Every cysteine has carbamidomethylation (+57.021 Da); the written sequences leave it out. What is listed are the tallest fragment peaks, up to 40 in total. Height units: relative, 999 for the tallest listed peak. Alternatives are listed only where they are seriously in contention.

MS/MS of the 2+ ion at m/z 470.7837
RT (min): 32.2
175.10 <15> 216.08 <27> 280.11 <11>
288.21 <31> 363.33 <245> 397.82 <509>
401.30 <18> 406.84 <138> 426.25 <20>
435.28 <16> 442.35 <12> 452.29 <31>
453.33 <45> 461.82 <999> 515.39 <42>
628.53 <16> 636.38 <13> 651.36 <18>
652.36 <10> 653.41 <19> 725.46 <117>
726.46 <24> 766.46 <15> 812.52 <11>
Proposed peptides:
1. AGSPLNLLR - near certain
Formula: C41H73N13O12 | Monoisotopic mass: 939.5502 Da | Mass error: +2.8 ppm | Bonds covered: 6 of 8 | Neutral mass: 939.553 Da
Fragment ions: [(175.10, "y1"), (216.08, "b3"), (288.21, "y2"), (363.33, "y6^2"), (397.82, "y7-H2O^2"), (401.30, "y3"), (406.84, "y7^2"), (426.25, "b5"), (461.82, "prec-H2O^2"), (515.39, "y4"), (653.41, "b7"), (725.46, "y6"), (726.46, "y6 13C"), (766.46, "b8")]

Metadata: Sample: Mycobacterium tuberculosis variant bovis BCG. Experimental condition: strain: BCG; material: membrane vesicles; extract: SDS-PAGE in-gel tryptic digest. Cleaved with trypsin. Recorded on LTQ Orbitrap Velos Pro. Expect fragment mass errors of up to 0.5 m/z.